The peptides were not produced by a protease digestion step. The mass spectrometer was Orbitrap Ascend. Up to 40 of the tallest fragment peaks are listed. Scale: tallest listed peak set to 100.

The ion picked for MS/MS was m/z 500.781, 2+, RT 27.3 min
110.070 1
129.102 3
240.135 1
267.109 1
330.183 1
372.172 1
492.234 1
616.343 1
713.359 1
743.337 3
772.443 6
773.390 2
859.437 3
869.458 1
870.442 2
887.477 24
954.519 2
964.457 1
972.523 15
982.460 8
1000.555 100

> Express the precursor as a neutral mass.
Evaluating 2 × (m/z − 1.00728) gives 999.547 Da.

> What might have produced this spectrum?
LDRAQERL
Est. probability: 0.99

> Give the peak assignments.
- 616.343: y5
- 772.443: y6
- 887.477: y7
- 713.359: b6
- 869.458: b7
- 870.442: y7-17
- 1000.555: prec

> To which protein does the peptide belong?
Tropomyosin beta chain (TPM2, P07951), residues 99 to 106 (other genes whose proteins hold it: 3).